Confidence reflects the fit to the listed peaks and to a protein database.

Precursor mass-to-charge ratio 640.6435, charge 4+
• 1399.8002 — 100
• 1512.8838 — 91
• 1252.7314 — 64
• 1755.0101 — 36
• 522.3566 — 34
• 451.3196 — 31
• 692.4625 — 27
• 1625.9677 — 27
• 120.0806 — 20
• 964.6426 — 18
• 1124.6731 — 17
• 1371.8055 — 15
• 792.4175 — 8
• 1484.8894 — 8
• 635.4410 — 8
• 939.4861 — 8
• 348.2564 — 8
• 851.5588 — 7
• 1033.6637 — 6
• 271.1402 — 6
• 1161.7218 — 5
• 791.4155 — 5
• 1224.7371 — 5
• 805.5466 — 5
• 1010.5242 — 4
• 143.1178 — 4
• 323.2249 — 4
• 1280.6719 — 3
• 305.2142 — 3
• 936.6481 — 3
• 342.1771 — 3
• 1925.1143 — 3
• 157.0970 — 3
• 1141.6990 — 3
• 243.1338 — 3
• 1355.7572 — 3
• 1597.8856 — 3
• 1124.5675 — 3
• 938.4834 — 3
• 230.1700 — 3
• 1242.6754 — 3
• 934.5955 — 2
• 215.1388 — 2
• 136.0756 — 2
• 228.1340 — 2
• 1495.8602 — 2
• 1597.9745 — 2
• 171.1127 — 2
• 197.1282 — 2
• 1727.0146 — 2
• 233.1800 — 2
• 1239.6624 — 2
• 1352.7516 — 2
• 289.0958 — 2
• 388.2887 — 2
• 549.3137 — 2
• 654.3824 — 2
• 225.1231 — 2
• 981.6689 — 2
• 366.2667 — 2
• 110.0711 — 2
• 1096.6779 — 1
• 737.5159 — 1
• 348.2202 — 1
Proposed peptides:
  [TMTpro]-K[TMTpro]NIC[Carbamidomethyl]QFLIEIGLAK[TMTpro] (prob. 0.99)
Mods: a TMTpro tag on the N-terminus, a TMTpro tag on K1, carbamidomethylation on C4 and a TMTpro tag on K14
Chemical formula: C99[13C]21H202N22[15N]6O29S
Monoisotopic mass: 2558.5440 Da
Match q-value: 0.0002
Order taken from the database: none
Peak annotations: y1 (451.3196) | y2 (522.3566) | y3 (635.4410) | y4 (692.4625) | y5 (805.5466) | y6 (934.5955) | b1 (737.5159) | b2 (851.5588) | b3 (964.6426) | b4 (1124.6731) | b5 (1252.7314) | b6 (1399.8002) | b7 (1512.8838) | b8 (1625.9677) | b9 (1755.0101) | b11 (1925.1143) | b7-NH3 (1495.8602) | a3 (936.6481) | a4 (1096.6779) | a5 (1224.7371) | a6 (1371.8055) | a7 (1484.8894) | a8 (1597.9745) | a9 (1727.0146) | int(IG-CO) (143.1178) | int(IG) (171.1127) | int(IE-CO) (215.1388) | int(IE-H2O) (225.1231) | int(NI) (228.1340) | int(IE) (243.1338) | int(C[Carbamidomethyl]Q) (289.0958) | imm(F) (120.0806) | intact tag (305.2142)

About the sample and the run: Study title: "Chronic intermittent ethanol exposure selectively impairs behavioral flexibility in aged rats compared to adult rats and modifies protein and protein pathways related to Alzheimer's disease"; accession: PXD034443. Sampled organism(s): Rattus norvegicus. For digestion, trypsin was used. The instrument used was Q Exactive HF.